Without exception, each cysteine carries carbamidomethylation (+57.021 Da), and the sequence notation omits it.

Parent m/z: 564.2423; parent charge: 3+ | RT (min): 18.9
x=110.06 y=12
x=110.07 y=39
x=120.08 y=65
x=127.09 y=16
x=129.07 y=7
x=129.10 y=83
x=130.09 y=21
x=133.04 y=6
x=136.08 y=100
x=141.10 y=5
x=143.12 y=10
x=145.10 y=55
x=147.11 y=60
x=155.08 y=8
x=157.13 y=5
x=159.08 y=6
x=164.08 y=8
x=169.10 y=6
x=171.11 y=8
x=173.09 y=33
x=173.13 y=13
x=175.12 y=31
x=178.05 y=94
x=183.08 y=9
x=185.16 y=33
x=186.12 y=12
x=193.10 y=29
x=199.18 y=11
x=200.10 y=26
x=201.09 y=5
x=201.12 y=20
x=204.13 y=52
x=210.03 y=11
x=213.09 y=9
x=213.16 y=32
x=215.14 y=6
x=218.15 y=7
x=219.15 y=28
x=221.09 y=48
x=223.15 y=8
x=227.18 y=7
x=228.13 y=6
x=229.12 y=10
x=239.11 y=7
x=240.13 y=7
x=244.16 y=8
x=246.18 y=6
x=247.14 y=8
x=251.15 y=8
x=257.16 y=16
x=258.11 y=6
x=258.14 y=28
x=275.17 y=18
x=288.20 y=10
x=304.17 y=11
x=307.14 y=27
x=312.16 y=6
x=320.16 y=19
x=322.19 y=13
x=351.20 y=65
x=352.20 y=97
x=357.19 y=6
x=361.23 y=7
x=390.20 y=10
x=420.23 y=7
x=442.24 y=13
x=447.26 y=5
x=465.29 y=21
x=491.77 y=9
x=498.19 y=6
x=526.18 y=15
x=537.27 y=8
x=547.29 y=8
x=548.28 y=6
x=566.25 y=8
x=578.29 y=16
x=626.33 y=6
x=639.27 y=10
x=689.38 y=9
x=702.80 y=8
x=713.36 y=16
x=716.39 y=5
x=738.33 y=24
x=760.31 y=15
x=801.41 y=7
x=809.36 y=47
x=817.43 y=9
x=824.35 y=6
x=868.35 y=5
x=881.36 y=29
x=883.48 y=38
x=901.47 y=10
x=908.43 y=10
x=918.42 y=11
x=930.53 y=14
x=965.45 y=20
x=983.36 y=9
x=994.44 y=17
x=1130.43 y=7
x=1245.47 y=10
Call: ATNGDTHLGGDDFDQK, probability 90%
PTMs: none | Elemental formula: C69H103N21O29 | Error: -10.6 ppm | Matched intensity: 27% | Cleavages seen: 10 of 15 | Measured neutral mass: 1689.705 Da
Interpreted peaks:
ion	m/z
H immonium	110.07
F immonium	120.08
y1-H2O	129.10
y1-NH3	130.09
a2	145.10
y1	147.11
b2-H2O	155.08
b2	173.09
int LGG	228.13
y2-H2O	257.16
y2-NH3	258.14
y2	275.17
y3	390.20
y4	537.27
y10++	566.25
y13++	702.80
y7	824.35
y8	881.36
y9	994.44

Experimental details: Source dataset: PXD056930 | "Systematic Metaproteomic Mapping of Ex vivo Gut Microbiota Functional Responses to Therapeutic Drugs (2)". The proteins had been digested by trypsin. Precursors were fragmented using HCD; instrument: Orbitrap Exploris 480.